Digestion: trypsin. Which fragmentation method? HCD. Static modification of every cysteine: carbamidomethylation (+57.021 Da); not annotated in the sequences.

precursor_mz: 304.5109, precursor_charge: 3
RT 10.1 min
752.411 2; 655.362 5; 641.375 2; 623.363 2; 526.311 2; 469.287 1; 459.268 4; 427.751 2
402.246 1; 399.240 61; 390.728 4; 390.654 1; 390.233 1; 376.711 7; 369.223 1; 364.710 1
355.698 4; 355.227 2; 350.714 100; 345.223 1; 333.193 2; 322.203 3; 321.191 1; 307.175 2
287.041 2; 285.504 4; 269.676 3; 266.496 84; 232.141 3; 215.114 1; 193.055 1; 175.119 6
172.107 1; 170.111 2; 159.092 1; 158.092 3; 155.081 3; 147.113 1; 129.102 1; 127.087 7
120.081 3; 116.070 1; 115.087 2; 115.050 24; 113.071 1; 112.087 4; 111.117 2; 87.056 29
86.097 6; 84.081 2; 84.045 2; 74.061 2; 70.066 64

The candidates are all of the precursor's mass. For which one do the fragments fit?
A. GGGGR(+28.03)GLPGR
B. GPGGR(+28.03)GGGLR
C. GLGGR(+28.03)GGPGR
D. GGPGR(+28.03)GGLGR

The answer is D, GGPGR(+28.03)GGLGR. Matched ions (b and y): 5 for A, 8 for B, 5 for C and 10 for D.

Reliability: strong
Assignments: imm. P (70.066); imm. L/I (86.097); a2+ (87.056); imm. R-NH3 (112.087); b2+ (115.050); internal-GP-CO (127.087); internal-GP (155.081); y1-NH3+ (158.092); y1+ (175.119); y2-NH3+ (215.114); y2+ (232.141); y8+++ (266.496); y9+++ (285.504); y6++ (322.203); y3+ (345.223); y7++ (350.714); y8-NH3++ (390.728); y8++ (399.240); y4+ (402.246); y9++ (427.751); y5+ (459.268)